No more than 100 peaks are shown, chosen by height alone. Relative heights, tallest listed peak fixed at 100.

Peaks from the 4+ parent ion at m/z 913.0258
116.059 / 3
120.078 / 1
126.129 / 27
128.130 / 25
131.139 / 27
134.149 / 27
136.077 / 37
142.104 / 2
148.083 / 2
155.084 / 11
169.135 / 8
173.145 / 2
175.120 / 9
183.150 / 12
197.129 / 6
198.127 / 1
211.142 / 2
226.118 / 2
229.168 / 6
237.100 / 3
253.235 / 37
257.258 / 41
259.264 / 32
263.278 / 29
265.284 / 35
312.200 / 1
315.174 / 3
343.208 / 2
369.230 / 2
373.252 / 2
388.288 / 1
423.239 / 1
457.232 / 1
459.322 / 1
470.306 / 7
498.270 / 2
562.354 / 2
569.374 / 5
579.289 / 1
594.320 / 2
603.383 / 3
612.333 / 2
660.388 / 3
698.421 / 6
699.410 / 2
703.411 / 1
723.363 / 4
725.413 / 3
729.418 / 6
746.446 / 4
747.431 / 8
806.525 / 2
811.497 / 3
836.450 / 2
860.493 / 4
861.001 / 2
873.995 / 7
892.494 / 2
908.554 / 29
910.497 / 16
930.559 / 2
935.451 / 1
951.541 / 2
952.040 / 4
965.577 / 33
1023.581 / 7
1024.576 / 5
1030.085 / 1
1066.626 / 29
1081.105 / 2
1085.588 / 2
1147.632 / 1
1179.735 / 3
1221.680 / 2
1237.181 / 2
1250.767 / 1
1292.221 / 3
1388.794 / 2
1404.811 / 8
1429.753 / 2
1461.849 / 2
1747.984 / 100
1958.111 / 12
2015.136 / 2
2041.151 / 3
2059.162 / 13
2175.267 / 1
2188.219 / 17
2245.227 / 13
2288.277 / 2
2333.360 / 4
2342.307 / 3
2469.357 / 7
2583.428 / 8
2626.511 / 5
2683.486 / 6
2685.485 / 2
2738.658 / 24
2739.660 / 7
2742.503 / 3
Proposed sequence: [TMTpro]-IGGAGSYIYEK[TMTpro]PLTEGPQITGPIEVPVVR [90%]
PTMs: a TMTpro tag on the N-terminus and a TMTpro tag on K11
Error: +8.7 ppm
Intensity explained: 62%
Backbone bonds with an ion: 20 of 28
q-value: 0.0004
Measured neutral mass: 3648.074 Da
Termini: one end was not made by the enzyme
Order taken from the database: I1-A4, Y9-K11, P12-L13, Q18-I19
Identified fragments: 126.129 reporter; 128.130 reporter; 131.139 reporter; 134.149 reporter; 136.077 Y immonium; 169.135 internal VP-CO; 175.120 y(1); 183.150 internal PL-CO; 197.129 internal VP; 211.142 internal PL; 226.118 internal PQ; 373.252 y(3); 470.306 y(4); 562.354 internal EK[TMTpro]; 569.374 y(5); 594.320 internal PQITGP; 603.383 b(4); 660.388 b(5); 698.421 y(6); 725.413 internal YEK[TMTpro]; 729.418 b(6)-H2O; 747.431 b(6); 811.497 y(7); 892.494 b(7)-H2O; 908.554 y(8); 910.497 b(7); 951.541 y(18)²⁺; 952.040 y(18)²⁺ 13C; 965.577 y(9); 1023.581 b(8); 1024.576 b(8) 13C; 1030.085 b(14)²⁺; 1066.626 y(10); 1085.588 b(15)-H2O²⁺; 1292.221 b(19)²⁺; 1404.811 y(13); 1461.849 y(14); 1747.984 b(11); 1958.111 b(13); 2041.151 b(14)-H2O; 2059.162 b(14); 2188.219 b(15); 2245.227 b(16); 2342.307 b(17); 2583.428 b(19); 2626.511 y(21)

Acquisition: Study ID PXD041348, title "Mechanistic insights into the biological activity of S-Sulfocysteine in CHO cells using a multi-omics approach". Origin (species): Cricetulus griseus. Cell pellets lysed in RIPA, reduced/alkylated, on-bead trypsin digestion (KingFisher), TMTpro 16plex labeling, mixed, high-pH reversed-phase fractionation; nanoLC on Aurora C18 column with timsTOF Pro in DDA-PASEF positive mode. Sample details: run type: fraction series; strain: CHO-K1 GS; material: cells; extract: tryptic peptides, high pH reversed-phase fraction; fraction: fraction 4. The proteins underwent trypsin digestion. Spectra from timsTOF Pro.